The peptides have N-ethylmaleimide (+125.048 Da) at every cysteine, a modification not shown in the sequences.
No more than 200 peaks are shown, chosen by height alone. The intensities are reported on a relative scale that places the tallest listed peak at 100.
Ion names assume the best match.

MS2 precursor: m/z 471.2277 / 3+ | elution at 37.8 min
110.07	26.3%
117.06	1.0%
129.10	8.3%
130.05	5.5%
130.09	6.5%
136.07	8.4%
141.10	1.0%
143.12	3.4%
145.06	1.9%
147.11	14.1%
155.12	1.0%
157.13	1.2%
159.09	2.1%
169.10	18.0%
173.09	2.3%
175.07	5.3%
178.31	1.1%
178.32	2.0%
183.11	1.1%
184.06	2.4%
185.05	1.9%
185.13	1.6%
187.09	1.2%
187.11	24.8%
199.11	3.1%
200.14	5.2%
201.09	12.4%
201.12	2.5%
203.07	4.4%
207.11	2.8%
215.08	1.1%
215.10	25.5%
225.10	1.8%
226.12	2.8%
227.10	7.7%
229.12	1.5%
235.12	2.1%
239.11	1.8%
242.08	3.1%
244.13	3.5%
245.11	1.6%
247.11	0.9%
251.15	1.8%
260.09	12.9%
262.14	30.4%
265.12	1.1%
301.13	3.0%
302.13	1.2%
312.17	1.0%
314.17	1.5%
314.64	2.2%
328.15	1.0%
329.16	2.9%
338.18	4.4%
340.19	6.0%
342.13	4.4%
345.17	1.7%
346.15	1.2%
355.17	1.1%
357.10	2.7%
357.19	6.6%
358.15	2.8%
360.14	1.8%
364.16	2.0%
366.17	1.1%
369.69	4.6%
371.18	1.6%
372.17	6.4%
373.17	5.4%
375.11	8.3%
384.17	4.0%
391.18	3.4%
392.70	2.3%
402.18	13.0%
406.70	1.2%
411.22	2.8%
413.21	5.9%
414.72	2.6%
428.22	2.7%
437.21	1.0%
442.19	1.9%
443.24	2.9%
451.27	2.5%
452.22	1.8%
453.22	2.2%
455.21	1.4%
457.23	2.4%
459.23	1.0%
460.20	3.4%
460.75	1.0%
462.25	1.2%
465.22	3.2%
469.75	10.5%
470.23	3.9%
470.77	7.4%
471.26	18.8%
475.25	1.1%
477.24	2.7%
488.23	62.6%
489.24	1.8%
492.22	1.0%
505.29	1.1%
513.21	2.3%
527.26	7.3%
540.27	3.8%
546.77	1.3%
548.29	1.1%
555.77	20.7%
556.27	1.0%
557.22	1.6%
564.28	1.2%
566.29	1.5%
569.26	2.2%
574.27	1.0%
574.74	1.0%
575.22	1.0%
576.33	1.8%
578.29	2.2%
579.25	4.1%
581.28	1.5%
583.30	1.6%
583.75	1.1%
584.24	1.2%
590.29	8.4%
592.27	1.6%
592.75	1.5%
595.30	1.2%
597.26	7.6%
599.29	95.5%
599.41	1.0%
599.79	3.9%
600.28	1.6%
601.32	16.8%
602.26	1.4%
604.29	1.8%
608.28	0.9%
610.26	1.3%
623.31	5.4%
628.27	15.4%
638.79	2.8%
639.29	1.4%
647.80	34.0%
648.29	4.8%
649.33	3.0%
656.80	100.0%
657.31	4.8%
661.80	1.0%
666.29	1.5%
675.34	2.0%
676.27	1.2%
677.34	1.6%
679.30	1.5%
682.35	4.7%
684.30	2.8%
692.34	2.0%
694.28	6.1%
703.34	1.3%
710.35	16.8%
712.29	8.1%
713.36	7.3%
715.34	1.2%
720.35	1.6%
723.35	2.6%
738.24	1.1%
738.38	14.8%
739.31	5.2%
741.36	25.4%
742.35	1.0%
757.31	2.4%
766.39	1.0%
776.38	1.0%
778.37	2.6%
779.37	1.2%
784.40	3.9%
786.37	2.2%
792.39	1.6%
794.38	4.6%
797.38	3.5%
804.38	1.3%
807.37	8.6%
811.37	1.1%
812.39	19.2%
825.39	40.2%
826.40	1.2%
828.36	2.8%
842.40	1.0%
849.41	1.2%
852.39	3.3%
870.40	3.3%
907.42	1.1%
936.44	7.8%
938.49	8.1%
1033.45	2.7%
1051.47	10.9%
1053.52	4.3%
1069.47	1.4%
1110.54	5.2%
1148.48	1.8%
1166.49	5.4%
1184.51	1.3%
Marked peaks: y1 +K = 147.11, y2 +D = 262.14, y3 +E = 391.18, y4 +P = 488.23, y5 +L = 601.32, y6 +H = 738.38, y6^2+ = 369.69, y7^2+ +S = 413.21, y8 +L = 938.49, y9 +D = 1053.52, y9^2+ = 527.26, y10 +G = 1110.54, y10^2+ = 555.77, y11^2+ +S = 599.29, y12^2+ +D = 656.80, b2 +VD = 215.10, y1-H2O = 129.10, y1-NH3 = 130.09, y2-H2O = 244.13, y2-NH3 = 245.11, y3-H2O = 373.17, y3-H2O^2+ = 187.09, y4-H2O = 470.23, y5-H2O = 583.30, y8-H2O^2+ = 460.75, y10-H2O^2+ = 546.77, y11-H2O^2+ = 590.29, y12-H2O^2+ = 647.80, a2 = 187.11, int(SG-CO) = 117.06, int(SG) = 145.06, int(DS-CO) = 175.07, int(LS-H2O) = 183.11, int(DS-H2O) = 185.05, int(PE-CO) = 199.11, int(LS) = 201.12, int(DS) = 203.07, int(SH) = 225.10, int(PE) = 227.10, int(DL) = 229.12, int(DSG-H2O) = 242.08, int(HL) = 251.15, int(DSG) = 260.09, int(LSH) = 338.18, int(LPE) = 340.19, int(PED) = 342.13, int(DSGD) = 375.11, int(LSHL) = 451.27, int(LPED) = 455.21, int(HLPE) = 477.24, Imm-H = 110.07, y4 iso1 = 489.24, y10^2+ iso1 = 556.27, y11^2+ iso1 = 599.79, y12^2+ iso1 = 657.31
Plausible peptides:
  VDSGDLSHLPEDK (confidence 0.99)
Chemical formula: C59H94N16O24 | Calculated mass: 1410.6627 Da | Error: -1.0 ppm | Backbone bonds with an ion: 12 of 12 | Observed mass: 1410.661 Da

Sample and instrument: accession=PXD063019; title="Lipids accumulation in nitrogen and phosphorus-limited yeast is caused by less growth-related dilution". The study's record names Yarrowia lipolytica and Rhodotorula toruloides. Cryomilled cells lysed in SDS, reduced, NEM-alkylated, methanol-chloroform precipitated, UPS2 spiked, LysC/trypsin digested, medium-pH reverse-phase fractionated into 24 fractions; label-free DDA on nLC-1200 with Orbitrap Fusion Lumos, 90-min gradient. Sample conditions: strain: IFO0880; material: cells; method: label-free data-dependent acquisition, Orbitrap Fusion Lumos. The proteins had been digested by trypsin. The fragments were produced by HCD.